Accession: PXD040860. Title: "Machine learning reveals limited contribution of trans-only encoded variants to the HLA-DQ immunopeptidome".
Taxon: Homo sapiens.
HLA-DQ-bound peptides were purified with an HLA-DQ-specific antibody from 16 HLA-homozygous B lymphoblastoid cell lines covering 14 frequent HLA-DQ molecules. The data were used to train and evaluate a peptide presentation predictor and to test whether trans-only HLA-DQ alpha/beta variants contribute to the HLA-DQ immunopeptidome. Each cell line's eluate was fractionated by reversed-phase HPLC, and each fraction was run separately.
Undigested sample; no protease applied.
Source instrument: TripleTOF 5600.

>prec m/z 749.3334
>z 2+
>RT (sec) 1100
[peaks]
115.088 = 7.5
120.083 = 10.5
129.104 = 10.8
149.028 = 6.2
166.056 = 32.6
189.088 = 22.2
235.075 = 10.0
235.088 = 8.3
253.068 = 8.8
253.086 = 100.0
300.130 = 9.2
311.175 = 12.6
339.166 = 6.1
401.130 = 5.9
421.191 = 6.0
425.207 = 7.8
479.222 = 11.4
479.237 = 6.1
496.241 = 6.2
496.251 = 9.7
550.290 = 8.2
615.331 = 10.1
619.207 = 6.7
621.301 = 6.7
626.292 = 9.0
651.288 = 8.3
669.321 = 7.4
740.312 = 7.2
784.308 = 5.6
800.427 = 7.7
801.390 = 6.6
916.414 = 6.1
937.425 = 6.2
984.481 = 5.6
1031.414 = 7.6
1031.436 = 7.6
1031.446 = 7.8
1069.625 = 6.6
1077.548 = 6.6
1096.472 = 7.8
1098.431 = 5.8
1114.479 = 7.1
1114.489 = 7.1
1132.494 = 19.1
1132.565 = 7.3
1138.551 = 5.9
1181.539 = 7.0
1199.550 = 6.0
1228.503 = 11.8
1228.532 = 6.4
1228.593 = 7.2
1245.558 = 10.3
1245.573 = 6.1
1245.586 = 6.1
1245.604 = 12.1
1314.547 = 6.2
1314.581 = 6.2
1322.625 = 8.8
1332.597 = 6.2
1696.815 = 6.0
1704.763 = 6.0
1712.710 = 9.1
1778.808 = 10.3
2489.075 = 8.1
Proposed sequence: APVNNAFSDDTLSM(+15.99) (99%)
Formula: C62H96N16O25S
Theoretical neutral mass: 1496.6453 Da
Mass error: +4.6 ppm
Explained intensity: 47%
Bond coverage: 8 of 13
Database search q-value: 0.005
Taxon: Homo sapiens
Observed mass: 1496.652 Da
Annotation: 120.083: immonium F, 166.056: y(1), 189.088: y(2)-CH4SO, 235.075: y(2)-H2O, 253.086: y(2), 300.130: int(NNA), 479.222: b(5)-NH3, 496.251: b(5), 740.312: parent-H2O++, 784.308: y(7), 801.390: b(8), 916.414: b(9), 1031.446: b(10), 1098.431: y(10)-H2O, 1114.479: b(11)-H2O, 1132.494: b(11), 1228.532: b(12)-NH3, 1245.573: b(12), 1314.581: b(13)-H2O, 1332.597: b(13)